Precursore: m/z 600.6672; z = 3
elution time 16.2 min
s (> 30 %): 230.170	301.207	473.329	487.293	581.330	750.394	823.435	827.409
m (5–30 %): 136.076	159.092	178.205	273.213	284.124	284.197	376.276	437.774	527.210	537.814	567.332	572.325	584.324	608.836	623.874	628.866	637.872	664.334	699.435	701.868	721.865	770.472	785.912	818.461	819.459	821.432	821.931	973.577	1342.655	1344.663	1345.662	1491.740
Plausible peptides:
- [TMT6plex]-APGEQDWASRPK[TMT6plex] 99%
Modified residues: a TMT 6/10/11-plex tag on the N-terminus and a TMT 6/10/11-plex tag on K12 | Matched intensity: 63% | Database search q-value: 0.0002 | Protein: Interferon regulatory factor 2-binding protein 2 (Irf2bp2, E9Q1P8) | Species: Mus musculus | Observed mass: 1798.980 Da | Residues whose order the peaks leave open: G3-E4, Q5-D6, W7-R10
Peak labels: {"159.092": "immonium W", "230.170": "cleaved tag", "273.213": "a(1)", "284.124": "int PGE", "301.207": "b(1)", "376.276": "y(1)", "473.329": "y(2)", "487.293": "y(6)++", "527.210": "int PGEQD", "584.324": "b(4)", "608.836": "y(8)++", "664.334": "b(10)++", "699.435": "y(4)-NH3", "701.868": "y(10)++", "750.394": "y(11)++", "770.472": "y(5)-NH3", "827.409": "b(6)", "973.577": "y(6)"}

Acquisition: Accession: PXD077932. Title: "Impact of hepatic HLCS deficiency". Source organism: Mus musculus. The peptides result from digestion with trypsin. Instrument: Orbitrap Fusion Lumos; fragmentation: HCD.